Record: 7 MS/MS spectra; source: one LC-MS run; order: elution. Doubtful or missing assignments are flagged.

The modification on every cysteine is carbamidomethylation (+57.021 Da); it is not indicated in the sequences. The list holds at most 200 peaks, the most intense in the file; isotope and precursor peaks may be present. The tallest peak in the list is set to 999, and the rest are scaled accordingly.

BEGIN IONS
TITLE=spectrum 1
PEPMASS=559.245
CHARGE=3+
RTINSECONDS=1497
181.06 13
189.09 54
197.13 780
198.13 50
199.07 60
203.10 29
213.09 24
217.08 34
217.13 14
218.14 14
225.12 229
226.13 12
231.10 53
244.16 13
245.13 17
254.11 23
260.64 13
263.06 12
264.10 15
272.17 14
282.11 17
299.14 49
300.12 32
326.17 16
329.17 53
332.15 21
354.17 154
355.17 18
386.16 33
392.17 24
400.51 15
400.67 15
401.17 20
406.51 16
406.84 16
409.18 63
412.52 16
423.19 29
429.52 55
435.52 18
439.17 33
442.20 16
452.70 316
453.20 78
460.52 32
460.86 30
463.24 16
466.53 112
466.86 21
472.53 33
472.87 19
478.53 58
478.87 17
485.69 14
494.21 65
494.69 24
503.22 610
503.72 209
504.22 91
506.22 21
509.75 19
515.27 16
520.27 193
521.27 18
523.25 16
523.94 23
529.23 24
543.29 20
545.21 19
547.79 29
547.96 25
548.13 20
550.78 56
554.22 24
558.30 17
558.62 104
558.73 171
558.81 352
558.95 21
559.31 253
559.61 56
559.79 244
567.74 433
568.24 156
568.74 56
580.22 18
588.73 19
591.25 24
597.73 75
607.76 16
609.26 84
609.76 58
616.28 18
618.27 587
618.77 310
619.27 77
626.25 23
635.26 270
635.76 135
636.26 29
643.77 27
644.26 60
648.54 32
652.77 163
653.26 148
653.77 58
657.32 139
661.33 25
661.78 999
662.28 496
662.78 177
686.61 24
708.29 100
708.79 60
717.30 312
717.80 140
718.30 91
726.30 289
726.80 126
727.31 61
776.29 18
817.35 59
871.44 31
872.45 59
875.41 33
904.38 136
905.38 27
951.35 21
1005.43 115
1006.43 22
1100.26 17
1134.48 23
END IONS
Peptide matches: {"[-17.0265]-QIESTETSCHGCRK": "secure, 99%"}
Modifications: cyclisation to pyroglutamate on the N-terminus
Protein's organism: Homo sapiens
Stretches of unproven order: Q1-I2, C12-K14
Labelled peaks: 189.09 [ST internal], 197.13 [a2], 198.13 [a2 M+1], 199.07 [ES-H2O internal], 203.10 [TE-CO internal], 213.09 [TE-H2O internal], 217.08 [ES internal], 225.12 [b2], 226.13 [b2 M+1], 231.10 [TE internal], 260.64 [y4 2+], 326.17 [a3], 329.17 [y5 2+], 332.15 [TET internal], 354.17 [b3], 355.17 [b3 M+1], 400.67 [y6-NH3 2+], 409.18 [y6 2+], 423.19 [b4-H2O], 452.70 [y7 2+], 453.20 [y7 2+ M+1], 463.24 [y3], 494.21 [y8-H2O 2+], 503.22 [y8 2+], 503.72 [y8 2+ M+1], 504.22 [y8 2+ M+2], 520.27 [y4], 521.27 [y4 M+1], 567.74 [y9 2+], 568.24 [y9 2+ M+1], 568.74 [y9 2+ M+2], 609.26 [y10-H2O 2+], 609.76 [y10-H2O 2+ M+1], 618.27 [y10 2+], 618.77 [y10 2+ M+1], 619.27 [y10 2+ M+2], 652.77 [y11-H2O 2+], 653.26 [y11-NH3 2+], 653.77 [y11-NH3 2+ M+1], 657.32 [y5], 661.78 [y11 2+], 662.28 [y11 2+ M+1], 662.78 [y11 2+ M+2], 717.30 [y12-H2O 2+], 717.80 [y12-H2O 2+ M+1], 718.30 [y12-H2O 2+ M+2], 726.30 [y12 2+], 726.80 [y12 2+ M+1], 727.31 [y12 2+ M+2], 817.35 [y6], 1005.43 [y8], 1006.43 [y8 M+1], 1134.48 [y9]

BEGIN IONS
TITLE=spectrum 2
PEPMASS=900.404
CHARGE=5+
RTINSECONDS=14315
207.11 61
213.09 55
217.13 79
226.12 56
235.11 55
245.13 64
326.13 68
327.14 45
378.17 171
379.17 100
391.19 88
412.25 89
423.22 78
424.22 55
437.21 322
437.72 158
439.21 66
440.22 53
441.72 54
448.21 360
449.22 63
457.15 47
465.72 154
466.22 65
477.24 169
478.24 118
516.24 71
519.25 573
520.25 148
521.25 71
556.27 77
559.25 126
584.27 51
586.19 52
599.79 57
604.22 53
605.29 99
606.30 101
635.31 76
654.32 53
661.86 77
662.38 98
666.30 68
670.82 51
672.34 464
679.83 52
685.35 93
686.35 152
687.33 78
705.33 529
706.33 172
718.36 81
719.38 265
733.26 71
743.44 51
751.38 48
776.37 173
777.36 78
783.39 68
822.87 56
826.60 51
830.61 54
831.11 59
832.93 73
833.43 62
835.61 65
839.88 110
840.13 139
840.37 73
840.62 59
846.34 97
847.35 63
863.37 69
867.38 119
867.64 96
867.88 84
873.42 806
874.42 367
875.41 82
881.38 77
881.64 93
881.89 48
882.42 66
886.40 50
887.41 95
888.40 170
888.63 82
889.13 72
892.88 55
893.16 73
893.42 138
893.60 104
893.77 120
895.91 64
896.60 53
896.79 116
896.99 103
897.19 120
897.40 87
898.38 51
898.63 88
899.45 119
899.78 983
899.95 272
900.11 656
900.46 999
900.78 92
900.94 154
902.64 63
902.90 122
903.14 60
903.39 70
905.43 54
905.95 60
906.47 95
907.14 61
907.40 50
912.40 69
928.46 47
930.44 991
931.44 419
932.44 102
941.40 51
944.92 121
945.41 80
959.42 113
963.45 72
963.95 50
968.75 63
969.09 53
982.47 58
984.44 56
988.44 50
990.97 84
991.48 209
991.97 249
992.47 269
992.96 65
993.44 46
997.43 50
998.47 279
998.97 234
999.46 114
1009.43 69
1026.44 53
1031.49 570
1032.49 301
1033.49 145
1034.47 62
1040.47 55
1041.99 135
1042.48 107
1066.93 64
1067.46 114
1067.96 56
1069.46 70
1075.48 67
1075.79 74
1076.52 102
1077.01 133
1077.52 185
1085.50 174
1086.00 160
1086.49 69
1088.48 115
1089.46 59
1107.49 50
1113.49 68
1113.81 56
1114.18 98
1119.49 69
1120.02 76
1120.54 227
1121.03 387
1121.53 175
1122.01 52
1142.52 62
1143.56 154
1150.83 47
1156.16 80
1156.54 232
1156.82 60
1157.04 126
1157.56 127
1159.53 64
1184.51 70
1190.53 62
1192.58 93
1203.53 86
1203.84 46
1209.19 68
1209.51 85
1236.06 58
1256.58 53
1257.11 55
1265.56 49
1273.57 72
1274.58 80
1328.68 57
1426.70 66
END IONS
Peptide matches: {"FPDEDEILEKDEALEDEDNKKDDGISFSN[+0.9840]QTGPAWAGSER": "uncertain, 55%", "FPDEDEILEKDEALEDEDNKKDDGISFSNQ[+0.9840]TGPAWAGSER": "outside chance, 15%", "FPDEDEILEKDEALEDEDN[+0.9840]KKDDGISFSNQTGPAWAGSER": "outside chance, 10%", "FPDEDEILEKDEALEDEDNKKDDGISFSNQTGPAWAGSER with an M+1 precursor": "outside chance, 5%"}
Protein's organism: Homo sapiens
Labelled peaks (top candidate): 207.11 [SF-CO internal], 213.09 [PD internal], 217.13 [a2], 226.12 [GPA internal], 235.11 [SF internal], 245.13 [b2], 391.19 [y3], 437.21 [y8 2+], 437.72 [y8 2+ M+1], 448.21 [y4], 449.22 [y4 M+1], 457.15 [PDED internal], 465.72 [y9 2+], 466.22 [y9 2+ M+1], 516.24 [y10 2+], 519.25 [y5], 520.25 [y5 M+1], 521.25 [y5 M+2], 586.19 [PDEDE internal], 599.79 [b10-H2O 2+], 604.22 [b5], 666.30 [b11 2+], 705.33 [y6], 706.33 [y6 M+1], 733.26 [b6], 776.37 [y7], 846.34 [b7], 847.35 [b7 M+1], 873.42 [y8], 874.42 [y8 M+1], 887.41 [b15 2+], 896.79 [p-H2O 5+], 896.99 [p-NH3 5+], 897.19 [p-NH3 5+ M+1], 897.40 [p-NH3 5+ M+2], 930.44 [y9], 931.44 [a8], 932.44 [a8 M+1], 944.92 [b16 2+], 945.41 [b16 2+ M+1], 959.42 [b8], 997.43 [b26 3+], 1009.43 [b17 2+], 1031.49 [y10], 1032.49 [y10 M+1], 1033.49 [y10 M+2], 1075.48 [b28 3+], 1088.48 [b9], 1142.52 [y11-NH3], 1159.53 [y11], 1209.19 [b32 3+], 1209.51 [b32 3+ M+1], 1274.58 [y12]

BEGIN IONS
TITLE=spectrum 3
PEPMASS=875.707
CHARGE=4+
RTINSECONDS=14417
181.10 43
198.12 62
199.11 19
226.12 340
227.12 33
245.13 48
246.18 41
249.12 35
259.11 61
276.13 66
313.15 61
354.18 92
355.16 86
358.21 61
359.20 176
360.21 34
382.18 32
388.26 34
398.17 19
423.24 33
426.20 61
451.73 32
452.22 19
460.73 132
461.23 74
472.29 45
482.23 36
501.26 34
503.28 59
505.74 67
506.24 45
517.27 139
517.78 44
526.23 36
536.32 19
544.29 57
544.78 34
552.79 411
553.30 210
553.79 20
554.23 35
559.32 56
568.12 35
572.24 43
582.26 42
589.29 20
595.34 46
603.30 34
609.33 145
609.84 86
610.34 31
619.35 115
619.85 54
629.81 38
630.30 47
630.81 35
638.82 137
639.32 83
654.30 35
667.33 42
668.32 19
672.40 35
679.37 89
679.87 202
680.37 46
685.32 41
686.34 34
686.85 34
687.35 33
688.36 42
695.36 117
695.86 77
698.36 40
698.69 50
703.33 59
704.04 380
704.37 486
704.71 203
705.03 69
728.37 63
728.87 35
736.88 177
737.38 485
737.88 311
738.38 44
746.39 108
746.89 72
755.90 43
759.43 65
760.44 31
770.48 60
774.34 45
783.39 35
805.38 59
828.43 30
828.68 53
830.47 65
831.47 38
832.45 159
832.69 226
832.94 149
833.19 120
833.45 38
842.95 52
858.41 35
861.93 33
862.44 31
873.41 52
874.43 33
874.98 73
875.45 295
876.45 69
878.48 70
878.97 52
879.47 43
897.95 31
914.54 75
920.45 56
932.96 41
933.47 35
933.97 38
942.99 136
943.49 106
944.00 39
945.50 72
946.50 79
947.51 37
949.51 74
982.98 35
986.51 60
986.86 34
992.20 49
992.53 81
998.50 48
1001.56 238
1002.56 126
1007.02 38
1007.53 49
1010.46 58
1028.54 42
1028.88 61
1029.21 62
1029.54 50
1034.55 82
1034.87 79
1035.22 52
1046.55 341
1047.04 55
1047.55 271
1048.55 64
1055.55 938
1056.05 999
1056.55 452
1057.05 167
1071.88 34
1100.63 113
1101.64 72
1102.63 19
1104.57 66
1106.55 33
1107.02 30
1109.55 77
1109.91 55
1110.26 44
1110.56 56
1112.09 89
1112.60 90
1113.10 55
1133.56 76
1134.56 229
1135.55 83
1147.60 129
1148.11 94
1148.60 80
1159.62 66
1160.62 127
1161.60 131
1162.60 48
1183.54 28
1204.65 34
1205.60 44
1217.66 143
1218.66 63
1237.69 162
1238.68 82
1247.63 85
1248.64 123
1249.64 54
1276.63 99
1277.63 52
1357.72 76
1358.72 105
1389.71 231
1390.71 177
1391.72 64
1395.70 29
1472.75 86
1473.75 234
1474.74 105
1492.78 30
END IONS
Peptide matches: {"GDPQQQSITHIAIPQEAYNAVHVSGSPTALAAVK with an M+1 precursor": "probable, 90%"}
Modifications: none
Protein's organism: Homo sapiens
Stretches of unproven order: G1-D2, P3-Q4, Q6-I11, Y18-V21, G25-S26, P27-L30, V33-K34
Labelled peaks: 246.18 [y2], 354.18 [PQQ internal], 355.16 [PQE internal], 388.26 [y4], 398.17 [b4], 423.24 [THIA internal], 426.20 [PQEA internal], 482.23 [PQQQ internal], 526.23 [b5], 603.30 [b11 2+], 619.35 [y13 2+], 619.85 [y13 2+ M+1], 629.81 [b12-H2O 2+], 630.30 [b12-NH3 2+], 630.81 [b12-NH3 2+ M+1], 638.82 [b12 2+], 639.32 [b12 2+ M+1], 686.85 [b13-NH3 2+], 687.35 [b13-NH3 2+ M+1], 695.36 [b13 2+], 695.86 [b13 2+ M+1], 704.04 [y21 3+], 704.37 [y21 3+ M+1], 704.71 [y21 3+ M+2], 705.03 [y21 3+ M+3], 770.48 [y8], 832.45 [y32 4+], 842.95 [y17 2+], 878.48 [y18 2+], 878.97 [y18 2+ M+1], 879.47 [y18 2+ M+2], 914.54 [y10], 942.99 [y19 2+], 943.49 [y19 2+ M+1], 944.00 [y19 2+ M+2], 998.50 [y20-NH3 2+], 1001.56 [y11], 1002.56 [y11 M+1], 1007.02 [y20 2+], 1007.53 [y20 2+ M+1], 1034.55 [y30 3+], 1034.87 [y30 3+ M+1], 1046.55 [y21-H2O 2+], 1055.55 [y21 2+], 1056.05 [y21 2+ M+1], 1056.55 [y21 2+ M+2], 1057.05 [y21 2+ M+3], 1100.63 [y12], 1101.64 [y12 M+1], 1112.09 [y22 2+], 1112.60 [y22 2+ M+1], 1113.10 [y22 2+ M+2], 1147.60 [y23 2+], 1148.11 [y23 2+ M+1], 1148.60 [y23 2+ M+2], 1205.60 [b11], 1237.69 [y13], 1238.68 [y13 M+1], 1248.64 [a12], 1249.64 [a12 M+1], 1276.63 [b12], 1277.63 [b12 M+1], 1389.71 [b13], 1390.71 [b13 M+1], 1391.72 [b13 M+2]

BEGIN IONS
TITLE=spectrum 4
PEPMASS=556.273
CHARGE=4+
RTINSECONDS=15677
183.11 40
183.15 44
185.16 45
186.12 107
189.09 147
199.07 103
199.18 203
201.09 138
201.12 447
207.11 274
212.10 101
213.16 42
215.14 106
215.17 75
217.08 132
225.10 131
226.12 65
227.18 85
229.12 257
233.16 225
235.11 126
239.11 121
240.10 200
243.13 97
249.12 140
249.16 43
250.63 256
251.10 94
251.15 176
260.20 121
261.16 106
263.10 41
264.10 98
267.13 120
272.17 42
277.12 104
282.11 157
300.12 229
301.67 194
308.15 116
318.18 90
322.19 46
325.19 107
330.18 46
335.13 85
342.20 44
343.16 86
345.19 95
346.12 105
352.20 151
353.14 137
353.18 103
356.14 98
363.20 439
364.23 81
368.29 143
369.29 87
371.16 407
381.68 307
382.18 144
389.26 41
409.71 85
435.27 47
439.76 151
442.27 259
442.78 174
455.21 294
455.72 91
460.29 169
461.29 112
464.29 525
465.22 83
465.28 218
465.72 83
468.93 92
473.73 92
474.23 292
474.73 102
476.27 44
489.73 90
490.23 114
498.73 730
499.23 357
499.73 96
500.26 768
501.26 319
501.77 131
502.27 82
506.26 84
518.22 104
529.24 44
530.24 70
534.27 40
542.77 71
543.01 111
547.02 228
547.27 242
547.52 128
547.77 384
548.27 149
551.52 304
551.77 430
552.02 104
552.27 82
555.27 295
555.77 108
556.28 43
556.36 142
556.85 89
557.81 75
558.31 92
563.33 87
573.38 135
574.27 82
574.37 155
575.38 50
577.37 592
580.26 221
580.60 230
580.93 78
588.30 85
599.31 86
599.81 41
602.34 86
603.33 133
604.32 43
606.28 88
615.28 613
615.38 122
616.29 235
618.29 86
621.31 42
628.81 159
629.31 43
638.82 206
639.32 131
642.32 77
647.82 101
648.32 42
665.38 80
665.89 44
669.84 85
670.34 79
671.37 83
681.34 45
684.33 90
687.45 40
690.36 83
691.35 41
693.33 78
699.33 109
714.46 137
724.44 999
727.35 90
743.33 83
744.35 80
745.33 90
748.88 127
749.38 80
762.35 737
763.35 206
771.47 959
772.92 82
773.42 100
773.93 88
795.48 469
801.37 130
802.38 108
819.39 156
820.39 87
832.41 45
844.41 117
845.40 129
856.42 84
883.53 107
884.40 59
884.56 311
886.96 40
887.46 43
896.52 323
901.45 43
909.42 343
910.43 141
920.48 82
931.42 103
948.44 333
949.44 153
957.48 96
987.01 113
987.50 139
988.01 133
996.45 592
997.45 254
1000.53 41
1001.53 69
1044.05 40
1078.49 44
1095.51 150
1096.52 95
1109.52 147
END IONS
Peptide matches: {"QQILHSEEFLSFFDHSTR with an M+1 precursor": "probable, 90%"}
Modifications: none
Protein's organism: Homo sapiens
Stretches of unproven order: Q1-L4, S6-E7, S16-R18
Labelled peaks: 183.11 [LS-H2O internal], 189.09 [ST internal], 199.07 [SE-H2O internal], 199.18 [IL-CO internal], 201.12 [LS internal], 207.11 [SF-CO internal], 217.08 [SE internal], 225.10 [HS internal], 227.18 [IL internal], 233.16 [FL-CO internal], 235.11 [SF internal], 239.11 [b2-H2O], 240.10 [b2-NH3], 249.12 [EF-CO internal], 250.63 [y4 2+], 261.16 [FL internal], 263.10 [FD internal], 277.12 [EF internal], 301.67 [b5-H2O 2+], 308.15 [y5 2+], 345.19 [y3-H2O], 346.12 [SEE internal], 352.20 [b3-H2O], 353.18 [b3-NH3], 363.20 [y3], 364.23 [ILH internal], 381.68 [y6 2+], 382.18 [y6 2+ M+1], 409.71 [b7-H2O 2+], 455.21 [y7 2+], 455.72 [y7 2+ M+1], 465.28 [b4-H2O], 474.23 [b8-H2O 2+], 474.73 [b8-H2O 2+ M+1], 489.73 [y8-H2O 2+], 490.23 [y8-H2O 2+ M+1], 498.73 [y8 2+], 499.23 [y8 2+ M+1], 499.73 [y8 2+ M+2], 500.26 [y4], 501.26 [y4 M+1], 502.27 [y4 M+2], 547.77 [b9-H2O 2+], 548.27 [b9-H2O 2+ M+1], 551.52 [p-H2O 4+], 551.77 [p-NH3 4+], 552.02 [p-NH3 4+ M+1], 552.27 [p-NH3 4+ M+2], 580.26 [y14 3+], 580.60 [y14 3+ M+1], 580.93 [y14 3+ M+2], 602.34 [b5-H2O], 615.28 [y5], 616.29 [y5 M+1], 628.81 [y10 2+], 629.31 [y10 2+ M+1], 647.82 [b11-H2O 2+], 648.32 [b11-H2O 2+ M+1], 684.33 [y11-H2O 2+], 690.36 [b6-NH3], 693.33 [y11 2+], 745.33 [y6-NH3], 762.35 [y6], 763.35 [y6 M+1], 801.37 [y13 2+], 819.39 [b7-NH3], 820.39 [b7-NH3 M+1], 909.42 [y7], 910.43 [y7 M+1], 948.44 [b8-NH3], 949.44 [b8-NH3 M+1], 996.45 [y8], 997.45 [y8 M+1], 1095.51 [b9-NH3], 1096.52 [b9-NH3 M+1], 1109.52 [y9]

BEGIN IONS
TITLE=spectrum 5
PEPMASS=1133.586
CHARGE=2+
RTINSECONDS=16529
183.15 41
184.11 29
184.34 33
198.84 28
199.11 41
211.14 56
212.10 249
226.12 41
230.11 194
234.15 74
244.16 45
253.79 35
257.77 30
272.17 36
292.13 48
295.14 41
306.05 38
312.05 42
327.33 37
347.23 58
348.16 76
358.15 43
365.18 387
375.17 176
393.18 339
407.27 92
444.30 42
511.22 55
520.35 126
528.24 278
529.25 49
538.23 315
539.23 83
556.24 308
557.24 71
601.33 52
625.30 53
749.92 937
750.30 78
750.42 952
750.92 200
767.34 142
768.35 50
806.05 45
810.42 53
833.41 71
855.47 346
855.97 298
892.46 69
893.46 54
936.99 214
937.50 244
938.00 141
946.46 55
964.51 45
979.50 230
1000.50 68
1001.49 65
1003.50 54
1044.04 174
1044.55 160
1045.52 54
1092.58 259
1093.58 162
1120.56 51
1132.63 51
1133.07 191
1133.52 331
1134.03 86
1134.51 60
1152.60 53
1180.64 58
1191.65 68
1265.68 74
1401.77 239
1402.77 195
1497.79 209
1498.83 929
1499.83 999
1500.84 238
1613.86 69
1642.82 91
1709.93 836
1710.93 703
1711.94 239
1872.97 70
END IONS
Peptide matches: {"TAGYYPNPPLVLSSDETLISK with an M+1 precursor": "probable, 90%"}
Modifications: none
Protein's organism: Homo sapiens
Stretches of unproven order: T1-G3, P6-N7, P9-L10, S14-L18, S20-K21
Labelled peaks: 183.15 [PL-CO internal], 211.14 [PL internal], 212.10 [b3-H2O], 230.11 [b3], 234.15 [y2], 292.13 [AGY internal], 347.23 [y3], 365.18 [a4], 375.17 [b4-H2O], 393.18 [b4], 407.27 [PPLV internal], 520.35 [PPLVL internal], 528.24 [a5], 529.25 [a5 M+1], 538.23 [b5-H2O], 539.23 [b5-H2O M+1], 556.24 [b5], 557.24 [b5 M+1], 749.92 [y14 2+], 750.30 [b7-NH3], 750.42 [y14 2+ M+1], 750.92 [y14 2+ M+2], 767.34 [b7], 768.35 [b7 M+1], 855.47 [y16 2+], 855.97 [y16 2+ M+1], 892.46 [y8], 936.99 [y17 2+], 937.50 [y17 2+ M+1], 938.00 [y17 2+ M+2], 979.50 [y9], 1092.58 [y10], 1093.58 [y10 M+1], 1191.65 [y11], 1401.77 [y13], 1402.77 [y13 M+1], 1498.83 [y14], 1499.83 [y14 M+1], 1500.84 [y14 M+2], 1709.93 [y16], 1710.93 [y16 M+1], 1711.94 [y16 M+2], 1872.97 [y17]

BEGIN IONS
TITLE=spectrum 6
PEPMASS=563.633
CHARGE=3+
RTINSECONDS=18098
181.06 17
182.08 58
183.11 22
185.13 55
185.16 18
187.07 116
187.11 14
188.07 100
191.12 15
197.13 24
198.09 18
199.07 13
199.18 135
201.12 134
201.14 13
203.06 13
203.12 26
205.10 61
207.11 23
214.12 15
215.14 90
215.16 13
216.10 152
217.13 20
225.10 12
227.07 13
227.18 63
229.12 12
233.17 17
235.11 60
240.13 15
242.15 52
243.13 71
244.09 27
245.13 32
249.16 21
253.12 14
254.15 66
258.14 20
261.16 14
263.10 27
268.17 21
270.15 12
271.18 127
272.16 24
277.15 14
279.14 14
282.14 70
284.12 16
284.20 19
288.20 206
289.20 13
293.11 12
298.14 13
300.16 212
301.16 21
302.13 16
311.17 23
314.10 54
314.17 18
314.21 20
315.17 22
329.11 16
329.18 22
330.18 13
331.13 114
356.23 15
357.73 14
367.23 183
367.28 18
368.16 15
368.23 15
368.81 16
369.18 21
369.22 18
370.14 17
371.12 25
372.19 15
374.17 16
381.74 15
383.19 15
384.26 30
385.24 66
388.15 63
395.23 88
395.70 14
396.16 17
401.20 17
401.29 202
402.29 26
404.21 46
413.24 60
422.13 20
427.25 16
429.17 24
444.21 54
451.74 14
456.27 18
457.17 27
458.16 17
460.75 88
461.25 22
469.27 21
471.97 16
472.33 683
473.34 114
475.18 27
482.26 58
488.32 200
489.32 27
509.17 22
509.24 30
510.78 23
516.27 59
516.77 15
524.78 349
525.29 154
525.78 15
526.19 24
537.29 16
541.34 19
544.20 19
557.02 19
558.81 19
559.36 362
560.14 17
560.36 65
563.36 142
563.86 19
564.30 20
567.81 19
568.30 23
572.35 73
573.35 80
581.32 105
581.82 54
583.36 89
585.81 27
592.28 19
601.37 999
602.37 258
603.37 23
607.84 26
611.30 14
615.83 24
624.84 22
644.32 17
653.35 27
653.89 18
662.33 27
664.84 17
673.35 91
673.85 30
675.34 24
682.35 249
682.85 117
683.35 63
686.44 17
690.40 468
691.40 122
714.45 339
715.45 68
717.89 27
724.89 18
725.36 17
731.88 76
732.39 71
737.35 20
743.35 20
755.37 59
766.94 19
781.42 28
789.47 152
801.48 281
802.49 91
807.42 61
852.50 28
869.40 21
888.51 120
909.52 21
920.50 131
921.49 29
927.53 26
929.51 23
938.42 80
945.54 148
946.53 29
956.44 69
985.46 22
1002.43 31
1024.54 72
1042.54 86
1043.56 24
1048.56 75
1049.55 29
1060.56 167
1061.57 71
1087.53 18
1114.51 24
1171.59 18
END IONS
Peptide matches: {"EGLISQDGSSLEALLR with an M+1 precursor": "probable, 90%"}
Modifications: none
Protein's organism: Homo sapiens
Stretches of unproven order: E1-G2, S5-Q6, L15-R16
Labelled peaks: 183.11 [IS-H2O internal], 185.13 [AL internal], 187.07 [b2], 198.09 [SQ-H2O internal], 199.18 [LI-CO internal], 201.12 [IS internal], 215.14 [LE-CO internal], 216.10 [SQ internal], 227.18 [LI internal], 243.13 [LE internal], 244.09 [QD internal], 271.18 [y2-NH3], 272.16 [a3], 282.14 [b3-H2O], 284.20 [GLI internal], 288.20 [y2], 289.20 [y2 M+1], 300.16 [b3], 301.16 [b3 M+1], 311.17 [ISQ-H2O internal], 314.17 [LEA internal], 314.21 [LIS internal], 329.18 [ISQ internal], 331.13 [SQD internal], 357.73 [y6 2+], 384.26 [y3-NH3], 385.24 [a4], 388.15 [SQDG internal], 395.23 [b4-H2O], 401.20 [SLEA internal], 401.29 [y3], 402.29 [y3 M+1], 413.24 [b4], 427.25 [LEAL internal], 444.21 [ISQD internal], 472.33 [y4], 482.26 [b5-H2O], 583.36 [y5-H2O], 585.81 [y11-H2O 2+], 601.37 [y5], 602.37 [y5 M+1], 603.37 [y5 M+2], 714.45 [y6], 715.45 [y6 M+1], 743.35 [b7], 801.48 [y7], 802.49 [y7 M+1], 869.40 [b9-H2O], 888.51 [y8], 927.53 [y9-H2O], 945.54 [y9], 946.53 [y9 M+1], 956.44 [b10-H2O], 1042.54 [y10-H2O], 1060.56 [y10], 1061.57 [y10 M+1], 1087.53 [b11], 1171.59 [y11-NH3]

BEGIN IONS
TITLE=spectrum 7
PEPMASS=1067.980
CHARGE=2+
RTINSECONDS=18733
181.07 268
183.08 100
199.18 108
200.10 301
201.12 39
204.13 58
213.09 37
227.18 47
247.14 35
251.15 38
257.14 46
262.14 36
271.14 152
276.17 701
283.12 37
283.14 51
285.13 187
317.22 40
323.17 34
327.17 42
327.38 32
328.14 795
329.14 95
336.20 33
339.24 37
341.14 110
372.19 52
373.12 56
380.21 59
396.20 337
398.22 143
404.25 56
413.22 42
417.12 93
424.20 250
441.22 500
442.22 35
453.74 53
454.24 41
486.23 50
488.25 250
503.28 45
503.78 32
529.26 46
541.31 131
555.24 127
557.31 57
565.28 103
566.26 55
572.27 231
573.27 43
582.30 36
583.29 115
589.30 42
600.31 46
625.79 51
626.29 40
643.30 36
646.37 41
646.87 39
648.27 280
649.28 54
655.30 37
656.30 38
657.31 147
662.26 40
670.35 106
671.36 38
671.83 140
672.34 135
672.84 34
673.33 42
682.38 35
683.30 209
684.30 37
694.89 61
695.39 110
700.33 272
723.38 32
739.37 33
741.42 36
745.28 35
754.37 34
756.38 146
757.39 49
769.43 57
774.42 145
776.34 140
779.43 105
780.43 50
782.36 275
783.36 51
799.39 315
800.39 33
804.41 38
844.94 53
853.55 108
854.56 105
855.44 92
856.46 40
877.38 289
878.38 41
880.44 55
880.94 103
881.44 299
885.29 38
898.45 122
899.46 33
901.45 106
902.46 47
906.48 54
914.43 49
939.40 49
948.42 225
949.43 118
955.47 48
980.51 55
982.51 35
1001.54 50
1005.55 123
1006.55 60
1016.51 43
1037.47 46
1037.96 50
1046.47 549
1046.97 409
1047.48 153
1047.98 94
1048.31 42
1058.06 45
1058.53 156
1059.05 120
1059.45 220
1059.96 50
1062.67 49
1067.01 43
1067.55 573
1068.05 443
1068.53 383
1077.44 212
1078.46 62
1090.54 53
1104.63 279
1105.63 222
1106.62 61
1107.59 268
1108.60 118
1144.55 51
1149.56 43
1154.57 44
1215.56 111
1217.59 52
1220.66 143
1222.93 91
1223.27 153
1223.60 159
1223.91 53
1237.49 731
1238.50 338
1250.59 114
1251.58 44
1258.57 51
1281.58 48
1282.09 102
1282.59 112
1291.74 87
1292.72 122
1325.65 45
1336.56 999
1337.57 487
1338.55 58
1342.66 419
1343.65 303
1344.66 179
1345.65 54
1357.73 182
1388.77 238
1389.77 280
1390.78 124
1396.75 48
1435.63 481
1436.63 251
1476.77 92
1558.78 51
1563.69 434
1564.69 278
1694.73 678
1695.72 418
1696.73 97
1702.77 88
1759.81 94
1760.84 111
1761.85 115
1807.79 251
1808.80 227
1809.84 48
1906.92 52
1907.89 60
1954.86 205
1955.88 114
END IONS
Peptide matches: {"[+43.0058]-HFIMQVVCEATQCPDTR": "secure, 99%"}
Modifications: carbamylation on the N-terminus
Protein's organism: Homo sapiens
Stretches of unproven order: P14-D15, T16-R17
Labelled peaks: 181.07 [b1], 213.09 [PD internal], 276.17 [y2], 328.14 [b2], 329.14 [b2 M+1], 373.12 [CPD internal], 413.22 [a3], 441.22 [b3], 488.25 [y4], 572.27 [b4], 573.27 [b4 M+1], 648.27 [y5], 649.28 [y5 M+1], 683.30 [b5-NH3], 684.30 [b5-NH3 M+1], 700.33 [b5], 776.34 [y6], 782.36 [y13 2+], 799.39 [b6], 800.39 [b6 M+1], 877.38 [y7], 878.38 [y7 M+1], 880.44 [b7-H2O], 881.44 [b7-NH3], 898.45 [b7], 899.46 [b7 M+1], 948.42 [y8], 949.43 [y8 M+1], 1059.45 [p-NH3 2+], 1059.96 [p-NH3 2+ M+1], 1077.44 [y9], 1237.49 [y10], 1238.50 [y10 M+1], 1258.57 [b10], 1336.56 [y11], 1337.57 [y11 M+1], 1435.63 [y12], 1436.63 [y12 M+1], 1563.69 [y13], 1564.69 [y13 M+1], 1694.73 [y14], 1807.79 [y15], 1808.80 [y15 M+1], 1954.86 [y16]

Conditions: Sample source (organism): Homo sapiens. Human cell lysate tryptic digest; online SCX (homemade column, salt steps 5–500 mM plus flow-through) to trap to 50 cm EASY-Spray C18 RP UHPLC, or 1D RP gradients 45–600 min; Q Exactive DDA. Experimental condition: material: cell lysate tryptic digest; method: 1D RP UHPLC-MS/MS, 480 min gradient. Protease for the digest: trypsin. Spectra were acquired by HCD fragmentation.